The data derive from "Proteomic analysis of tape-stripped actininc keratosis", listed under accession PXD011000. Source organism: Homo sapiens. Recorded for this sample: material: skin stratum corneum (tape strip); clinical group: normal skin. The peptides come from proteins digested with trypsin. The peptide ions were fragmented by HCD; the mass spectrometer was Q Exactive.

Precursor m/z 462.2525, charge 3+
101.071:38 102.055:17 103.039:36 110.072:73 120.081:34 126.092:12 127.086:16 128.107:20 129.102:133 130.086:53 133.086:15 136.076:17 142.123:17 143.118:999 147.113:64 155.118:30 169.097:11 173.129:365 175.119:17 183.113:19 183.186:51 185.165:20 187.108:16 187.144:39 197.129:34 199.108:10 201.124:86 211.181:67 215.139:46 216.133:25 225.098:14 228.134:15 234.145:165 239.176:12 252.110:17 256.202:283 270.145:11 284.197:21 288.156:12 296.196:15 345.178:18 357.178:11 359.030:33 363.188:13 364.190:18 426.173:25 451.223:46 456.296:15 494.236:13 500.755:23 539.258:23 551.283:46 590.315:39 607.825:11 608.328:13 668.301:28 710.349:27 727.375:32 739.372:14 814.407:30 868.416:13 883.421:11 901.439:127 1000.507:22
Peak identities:
147.11  y1 +K
234.15  y2 +S
363.19  y3 +E
590.32  y5 +NL
727.38  y6 +H
364.19  y6++
814.41  y7 +S
901.44  y8 +S
451.22  y8++
1000.51  y9 +V
500.76  y9++
551.28  y10++ +T
607.83  y11++ +L
284.20  b2 +[+57.0215]-LL
129.10  y1-H2O
130.09  y1-NH3
216.13  y2-H2O
345.18  y3-H2O
710.35  y6-NH3
883.42  y8-H2O
143.12  a1
256.20  a2
169.10  internal VS-H2O
173.13  internal TV-CO
183.11  internal TV-H2O
187.11  internal VS
187.14  internal LT-CO
197.13  internal LT-H2O
201.12  internal TV
215.14  internal LT
225.10  internal SH
228.13  internal NL
252.11  internal HN
270.15  internal TVS-H2O
288.16  internal TVS
357.18  internal NLE
426.17  internal SSHN
494.24  internal HNLE
102.06  imm. E
110.07  imm. H
608.33  y11++ M+1
Shortlist:
  [+57.0215]-LLTVSSHNLESK, probable
Modifications: carbamidomethylation on the N-terminus | Elemental formula: C59H101N17O21 | Calculated mass: 1383.7358 Da | Backbone bonds with an ion: 10 of 11 | Taxon: Homo sapiens | Observed mass: 1383.736 Da | Residues the ladder does not order: N8-L9